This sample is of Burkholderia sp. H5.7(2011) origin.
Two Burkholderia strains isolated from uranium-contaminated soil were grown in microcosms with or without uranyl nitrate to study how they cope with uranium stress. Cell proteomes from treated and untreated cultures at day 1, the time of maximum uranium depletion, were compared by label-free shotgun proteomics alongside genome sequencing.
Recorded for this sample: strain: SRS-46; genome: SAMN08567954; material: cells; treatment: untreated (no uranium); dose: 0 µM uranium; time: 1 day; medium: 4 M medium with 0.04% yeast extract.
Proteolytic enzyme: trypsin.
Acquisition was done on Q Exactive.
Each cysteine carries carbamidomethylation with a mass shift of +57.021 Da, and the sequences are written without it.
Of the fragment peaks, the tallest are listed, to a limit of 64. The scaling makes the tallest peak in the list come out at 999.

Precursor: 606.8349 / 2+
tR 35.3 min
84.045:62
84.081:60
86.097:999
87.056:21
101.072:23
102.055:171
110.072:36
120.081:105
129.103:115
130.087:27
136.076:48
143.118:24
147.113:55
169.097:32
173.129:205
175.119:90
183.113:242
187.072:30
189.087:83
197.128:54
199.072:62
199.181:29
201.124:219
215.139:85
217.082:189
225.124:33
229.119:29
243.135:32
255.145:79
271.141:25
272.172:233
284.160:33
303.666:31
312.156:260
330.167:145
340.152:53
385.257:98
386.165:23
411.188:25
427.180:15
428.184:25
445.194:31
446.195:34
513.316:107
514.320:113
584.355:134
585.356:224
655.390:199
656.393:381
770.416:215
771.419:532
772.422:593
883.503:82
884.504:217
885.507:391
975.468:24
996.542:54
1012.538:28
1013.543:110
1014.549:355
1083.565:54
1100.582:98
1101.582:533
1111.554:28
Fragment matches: 175.119 [y1 +R], 272.172 [y2 +P], 385.257 [y3 +L], 513.316 [y4 +Q], 584.355 [y5 +A], 655.390 [y6 +A], 770.416 [y7 +D], 883.503 [y8 +L], 1012.538 [y9 +E], 201.124 [b2 +IS], 330.167 [b3 +E], 255.145 [y2-NH3], 183.113 [b2-H2O], 312.156 [b3-H2O], 173.129 [a2], 271.141 [AAQ internal], 386.165 [DAAQ internal], 445.194 [SELD internal], 84.045 [imm(E-H2O)], 86.097 [imm(L/I)], 101.072 [imm(Q)], 102.055 [imm(E)]
Best hit: ISELDAAQLPR, probability 50% / LSELDAAQLPR, probability 50%
These differ only by I and L, which have the same mass.
Precursor neutral mass: 1211.655 Da